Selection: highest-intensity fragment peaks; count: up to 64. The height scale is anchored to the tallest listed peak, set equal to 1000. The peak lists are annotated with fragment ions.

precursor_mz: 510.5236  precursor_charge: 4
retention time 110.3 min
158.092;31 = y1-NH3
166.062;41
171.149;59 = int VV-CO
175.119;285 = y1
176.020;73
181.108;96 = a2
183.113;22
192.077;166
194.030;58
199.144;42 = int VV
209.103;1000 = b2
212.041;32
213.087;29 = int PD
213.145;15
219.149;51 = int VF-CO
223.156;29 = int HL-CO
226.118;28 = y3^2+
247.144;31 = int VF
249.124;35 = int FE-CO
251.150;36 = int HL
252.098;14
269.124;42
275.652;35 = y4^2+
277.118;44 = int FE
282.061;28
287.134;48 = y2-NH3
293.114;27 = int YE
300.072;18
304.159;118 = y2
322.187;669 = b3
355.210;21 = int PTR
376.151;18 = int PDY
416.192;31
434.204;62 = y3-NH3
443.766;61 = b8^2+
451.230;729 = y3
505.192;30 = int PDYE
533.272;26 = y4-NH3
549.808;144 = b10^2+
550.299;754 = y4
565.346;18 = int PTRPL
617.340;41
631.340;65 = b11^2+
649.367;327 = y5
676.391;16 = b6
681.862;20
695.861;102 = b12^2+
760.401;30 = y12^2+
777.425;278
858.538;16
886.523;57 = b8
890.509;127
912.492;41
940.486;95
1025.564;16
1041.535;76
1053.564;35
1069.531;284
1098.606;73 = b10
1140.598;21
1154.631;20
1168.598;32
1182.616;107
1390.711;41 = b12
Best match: AHLPTRPLPDYEVVFER
Confidence in the match: near certain
Modifications: none | Chemical formula: C94H143N25O26 | Monoisotopic mass: 2038.0636 Da | Cleavages seen: 12 of 16 | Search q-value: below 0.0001 | Organism: Leishmania tarentolae | Measured neutral mass: 2038.065 Da | Order not fixed by the main ion series: A1-H2, P4-T5, P7-L8, P9-D10

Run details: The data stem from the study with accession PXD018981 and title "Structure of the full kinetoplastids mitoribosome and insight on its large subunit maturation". Organisms in this study: Leishmania tarentolae and Trypanosoma cruzi cruzi. Peptides were produced with trypsin as the protease. Spectrometer: Q Exactive.